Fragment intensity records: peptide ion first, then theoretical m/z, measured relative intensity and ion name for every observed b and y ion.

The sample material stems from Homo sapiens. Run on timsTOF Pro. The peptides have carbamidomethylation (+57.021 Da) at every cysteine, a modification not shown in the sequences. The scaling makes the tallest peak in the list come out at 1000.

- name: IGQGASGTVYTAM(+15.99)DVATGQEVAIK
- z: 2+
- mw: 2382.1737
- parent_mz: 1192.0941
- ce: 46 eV
| ProductMz | I | assignment |
| ---: | ---: | ---: |
| 260.20 | 685 | y2 |
| 331.23 | 717 | y3 |
| 356.19 | 641 | b4 |
| 427.23 | 880 | b5 |
| 514.26 | 500 | b6 |
| 559.34 | 261 | y5 |
| 571.28 | 500 | b7 |
| 672.33 | 467 | b8 |
| 687.40 | 663 | y6 |
| 744.43 | 435 | y7 |
| 771.40 | 859 | b9 |
| 845.47 | 348 | y8 |
| 916.51 | 435 | y9 |
| 934.46 | 630 | b10 |
| 1015.58 | 424 | y10 |
| 1106.55 | 1000 | b12 |
| 1277.64 | 315 | y12 |
| 1449.73 | 402 | y14 |
| 1612.79 | 272 | y15 |

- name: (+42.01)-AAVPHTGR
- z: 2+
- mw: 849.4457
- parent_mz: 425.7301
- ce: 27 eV
| ProductMz | I | assignment |
| ---: | ---: | ---: |
| 232.14 | 148 | y2 |
| 284.16 | 312 | b3 |
| 381.21 | 177 | b4 |
| 470.25 | 1000 | y4 |
| 567.30 | 90 | y5 |
| 619.32 | 125 | b6 |
| 666.37 | 177 | y6 |
| 676.34 | 183 | b7 |

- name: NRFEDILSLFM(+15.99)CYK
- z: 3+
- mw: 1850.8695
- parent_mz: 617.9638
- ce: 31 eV
| ProductMz | I | assignment |
| ---: | ---: | ---: |
| 382.66 | 563 | y5++ |
| 418.22 | 237 | b3 |
| 439.20 | 126 | y6++ |
| 470.21 | 495 | y3 |
| 539.26 | 726 | y8++ |
| 547.26 | 469 | b4 |
| 617.24 | 279 | y4 |
| 618.32 | 105 | b10++ |
| 662.29 | 1000 | b5 |
| 764.31 | 263 | y5 |
| 775.37 | 374 | b6 |
| 877.39 | 290 | y6 |
| 888.46 | 284 | b7 |
| 964.43 | 363 | y7 |
| 975.49 | 189 | b8 |
| 1077.51 | 132 | y8 |